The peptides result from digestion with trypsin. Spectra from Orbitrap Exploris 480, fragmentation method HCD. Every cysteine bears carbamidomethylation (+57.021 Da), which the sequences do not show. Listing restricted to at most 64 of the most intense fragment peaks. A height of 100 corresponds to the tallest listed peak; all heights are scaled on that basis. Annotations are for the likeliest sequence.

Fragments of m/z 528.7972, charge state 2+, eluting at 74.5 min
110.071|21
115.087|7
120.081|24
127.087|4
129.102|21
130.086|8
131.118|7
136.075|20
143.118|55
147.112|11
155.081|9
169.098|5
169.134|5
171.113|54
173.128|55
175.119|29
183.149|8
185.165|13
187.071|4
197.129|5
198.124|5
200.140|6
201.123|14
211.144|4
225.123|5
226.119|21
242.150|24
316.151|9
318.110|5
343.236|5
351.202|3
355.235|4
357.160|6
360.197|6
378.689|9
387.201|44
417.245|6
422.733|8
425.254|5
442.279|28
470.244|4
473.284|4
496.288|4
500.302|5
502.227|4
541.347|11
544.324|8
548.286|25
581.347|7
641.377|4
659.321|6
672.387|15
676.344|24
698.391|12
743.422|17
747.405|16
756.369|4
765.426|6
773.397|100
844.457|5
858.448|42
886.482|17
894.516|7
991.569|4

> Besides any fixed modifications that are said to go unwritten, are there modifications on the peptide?
No, none.

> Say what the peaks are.
y1 +R = 175.119, y3 +LE = 417.245, y4 +M = 548.286, y5 +Q = 676.344, y6 +P = 773.397, y6++ = 387.201, y7 +L = 886.482, b2 +AV = 171.113, y5-NH3 = 659.321, y6-NH3 = 756.369, y6-NH3++ = 378.689, a2 = 143.118, int. LP-CO = 183.149, int. PQ-CO = 198.124, int. LP = 211.144, int. PQ = 226.119, int. PQM = 357.160, int. LPQM = 470.244

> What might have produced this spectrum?
AVLPQMLER, probability 99%
Probable second peptide in the scan: SIDAMVPIGR (2+), giving b2 = 201.123, b3 = 316.151, y4 = 442.279, y5 = 541.347, y6 = 672.387, y7 = 743.422, y8 = 858.448